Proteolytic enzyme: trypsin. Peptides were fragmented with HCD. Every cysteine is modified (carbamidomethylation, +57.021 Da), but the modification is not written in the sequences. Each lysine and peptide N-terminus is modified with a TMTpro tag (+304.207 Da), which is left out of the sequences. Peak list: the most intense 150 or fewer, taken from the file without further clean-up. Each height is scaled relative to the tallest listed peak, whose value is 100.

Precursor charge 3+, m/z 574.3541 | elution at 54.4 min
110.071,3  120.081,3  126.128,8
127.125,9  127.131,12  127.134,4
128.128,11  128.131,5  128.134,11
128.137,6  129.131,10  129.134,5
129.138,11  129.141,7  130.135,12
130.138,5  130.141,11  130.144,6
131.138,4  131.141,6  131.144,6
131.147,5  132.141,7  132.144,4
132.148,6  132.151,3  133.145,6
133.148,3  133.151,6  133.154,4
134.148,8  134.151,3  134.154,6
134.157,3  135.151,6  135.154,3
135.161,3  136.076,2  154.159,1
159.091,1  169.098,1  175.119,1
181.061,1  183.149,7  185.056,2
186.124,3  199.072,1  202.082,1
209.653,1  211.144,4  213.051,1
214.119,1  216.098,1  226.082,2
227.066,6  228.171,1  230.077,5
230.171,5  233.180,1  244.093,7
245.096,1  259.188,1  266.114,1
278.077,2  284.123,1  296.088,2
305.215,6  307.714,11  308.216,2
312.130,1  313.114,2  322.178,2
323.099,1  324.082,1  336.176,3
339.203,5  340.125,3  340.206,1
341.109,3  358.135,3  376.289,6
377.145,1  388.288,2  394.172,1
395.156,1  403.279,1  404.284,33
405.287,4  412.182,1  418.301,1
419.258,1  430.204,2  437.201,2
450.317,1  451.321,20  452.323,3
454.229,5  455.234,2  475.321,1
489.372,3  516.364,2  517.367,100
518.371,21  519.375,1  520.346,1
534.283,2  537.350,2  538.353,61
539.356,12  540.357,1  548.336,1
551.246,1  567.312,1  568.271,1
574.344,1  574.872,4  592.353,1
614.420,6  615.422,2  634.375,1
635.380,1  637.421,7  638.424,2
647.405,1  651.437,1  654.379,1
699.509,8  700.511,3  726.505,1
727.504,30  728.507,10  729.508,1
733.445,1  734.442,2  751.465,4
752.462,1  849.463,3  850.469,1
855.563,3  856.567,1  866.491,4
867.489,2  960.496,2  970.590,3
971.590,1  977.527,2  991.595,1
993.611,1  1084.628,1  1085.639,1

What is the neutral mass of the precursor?
1720.040 Da, i.e. (m/z − 1.00728) × 3.

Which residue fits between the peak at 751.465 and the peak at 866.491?
Peak-to-peak difference 115.026; matches aspartate (D), residue mass 115.027.

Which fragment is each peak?
mz,ion
451.32,y1 +K
538.35,y2 +S
637.42,y3 +V
751.47,y4 +N
866.49,y5 +D
404.28,b1 +V
517.37,b2 +L
614.42,b3 +P
727.50,b4 +I
855.56,b5 +Q
970.59,b6 +D
1084.63,b7 +N
520.35,y2-H2O
734.44,y4-NH3
849.46,y5-NH3
977.53,y6-NH3
376.29,a1
489.37,a2
699.51,a4
183.15,internal LP-CO
186.12,internal NV-CO
202.08,internal DN-CO
211.14,internal LP
214.12,internal NV
216.10,internal QD-CO
230.08,internal DN
244.09,internal QD
339.20,internal PIQ
358.14,internal QDN
454.23,internal PIQD
568.27,internal PIQDN
305.22,whole tag
126.13,tag reporter
127.13,tag reporter
127.13,tag reporter
127.13,tag reporter
128.13,tag reporter
128.13,tag reporter
128.13,tag reporter
128.14,tag reporter
129.13,tag reporter
129.13,tag reporter
129.14,tag reporter
129.14,tag reporter
130.14,tag reporter
130.14,tag reporter
130.14,tag reporter
130.14,tag reporter
131.14,tag reporter
131.14,tag reporter
131.14,tag reporter
131.15,tag reporter
132.14,tag reporter
132.14,tag reporter
132.15,tag reporter
132.15,tag reporter
133.15,tag reporter
133.15,tag reporter
133.15,tag reporter
133.15,tag reporter
134.15,tag reporter
134.15,tag reporter
134.15,tag reporter
134.16,tag reporter
135.15,tag reporter
135.15,tag reporter
135.16,tag reporter
245.10,internal QD isotope
340.21,internal PIQ isotope
405.29,b1 isotope
452.32,y1 isotope
455.23,internal PIQD isotope
518.37,b2 isotope
519.38,b2 2nd isotope
539.36,y2 isotope
540.36,y2 2nd isotope
615.42,b3 isotope
638.42,y3 isotope
700.51,a4 isotope
728.51,b4 isotope
729.51,b4 2nd isotope
752.46,y4 isotope
850.47,y5-NH3 isotope
856.57,b5 isotope
867.49,y5 isotope
971.59,b6 isotope
1085.64,b7 isotope

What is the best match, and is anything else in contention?
VLPIQDNVSK - 99%